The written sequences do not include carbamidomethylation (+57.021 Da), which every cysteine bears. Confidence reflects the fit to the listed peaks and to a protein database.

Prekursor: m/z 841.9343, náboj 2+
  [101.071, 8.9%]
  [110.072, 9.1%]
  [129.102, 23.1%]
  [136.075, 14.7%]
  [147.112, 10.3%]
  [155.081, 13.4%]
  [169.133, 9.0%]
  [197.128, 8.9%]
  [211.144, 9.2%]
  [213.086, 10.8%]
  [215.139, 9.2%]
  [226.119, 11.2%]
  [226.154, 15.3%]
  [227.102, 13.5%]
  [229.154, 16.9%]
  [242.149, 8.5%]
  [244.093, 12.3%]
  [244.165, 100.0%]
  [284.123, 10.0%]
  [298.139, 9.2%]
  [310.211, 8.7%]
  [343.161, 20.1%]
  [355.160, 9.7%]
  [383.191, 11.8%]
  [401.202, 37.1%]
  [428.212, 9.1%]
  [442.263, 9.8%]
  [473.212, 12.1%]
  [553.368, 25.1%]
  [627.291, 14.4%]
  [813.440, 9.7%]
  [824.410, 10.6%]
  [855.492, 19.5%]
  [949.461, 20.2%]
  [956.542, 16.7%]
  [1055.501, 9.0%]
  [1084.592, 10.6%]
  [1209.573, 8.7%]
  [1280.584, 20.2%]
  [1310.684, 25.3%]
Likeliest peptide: DSLGPEQTSSQPLVPK
Match probability: 90%
Modifications: none
Formula: C72H119N19O27
Theoretical neutral mass: 1681.8523 Da
Intensity explained: 46%
Bond coverage: 7 of 15
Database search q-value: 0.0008
Taxon: Mus musculus
Order not shown by the fragments: D1-G4, P5-E6, S9-Q11, P12-V14
Peak identities: 147.112 y1 +K, 244.165 y2 +P, 553.368 y5 +PLV, 855.492 y8 +SSQ, 956.542 y9 +T, 1084.592 y10 +Q, 1310.684 y12 +PE, 129.102 y1-H2O, 226.154 y2-H2O, 298.139 b3-H2O, 355.160 b4-H2O, 284.123 int. GPE, 310.211 int. PLV, 101.071 imm Q

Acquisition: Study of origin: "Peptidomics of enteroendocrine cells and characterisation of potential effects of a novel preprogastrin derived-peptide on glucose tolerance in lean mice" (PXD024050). The sample was sourced from Mus musculus. Data were acquired on peptides that had not been treated with a protease. Measurements were performed with Q Exactive as the instrument.